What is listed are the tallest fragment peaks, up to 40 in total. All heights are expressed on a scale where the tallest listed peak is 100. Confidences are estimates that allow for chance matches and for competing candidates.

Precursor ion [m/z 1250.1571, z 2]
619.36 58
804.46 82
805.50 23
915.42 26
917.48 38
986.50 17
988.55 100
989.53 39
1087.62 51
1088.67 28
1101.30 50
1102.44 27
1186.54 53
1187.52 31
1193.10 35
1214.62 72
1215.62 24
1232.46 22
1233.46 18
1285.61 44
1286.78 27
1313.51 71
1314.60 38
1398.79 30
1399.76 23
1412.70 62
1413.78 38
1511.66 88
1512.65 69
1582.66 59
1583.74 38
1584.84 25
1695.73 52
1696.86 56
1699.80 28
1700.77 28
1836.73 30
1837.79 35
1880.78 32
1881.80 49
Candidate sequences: {"DIASYLHDADIVVVAIGQPEFVK": "firm"}
Mods: none
Formula: C115H179N27O35
Precursor mass error: -2.4 ppm
Bond coverage: 13 of 22
Source protein: C-1-tetrahydrofolate synthase, cytoplasmic (ADE3, P07245)
Location: 198-220
Organism: Saccharomyces cerevisiae
Precursor neutral mass: 2498.300 Da
Fragment annotation:
y5+	619.36
y7+	804.46
y8+	917.48
y9+	988.55
y10+	1087.62
y11+	1186.54
y12+	1285.61
y13+	1398.79
y16+	1699.80
y17+	1836.73
y22++	1193.10
b8+	915.42
b9+	986.50
b10+	1101.30
b11+	1214.62
b12+	1313.51
b13+	1412.70
b14+	1511.66
b15+	1582.66
b16+	1695.73
b18+	1880.78
y7+ iso1	805.50
y9+ iso1	989.53
y10+ iso1	1088.67
b10+ iso1	1102.44
y11+ iso1	1187.52
b11+ iso1	1215.62
y12+ iso1	1286.78
b12+ iso1	1314.60
y13+ iso1	1399.76
b13+ iso1	1413.78
b14+ iso1	1512.65
b15+ iso1	1583.74
b16+ iso1	1696.86
y16+ iso1	1700.77
y17+ iso1	1837.79

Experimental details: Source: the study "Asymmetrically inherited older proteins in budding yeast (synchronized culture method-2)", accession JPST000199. The sample analysed here came from Saccharomyces cerevisiae. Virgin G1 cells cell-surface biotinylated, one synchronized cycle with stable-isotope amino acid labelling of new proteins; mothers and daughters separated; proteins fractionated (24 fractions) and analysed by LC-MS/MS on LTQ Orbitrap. Recorded for this sample: run type: fraction series; material: mother cells; time: one synchronized cell cycle from virgin G1 cells; fraction: 3. Digestion of the proteins employed trypsin. The mass spectrometer was LTQ Orbitrap. Fragment tolerance: 0.5 m/z.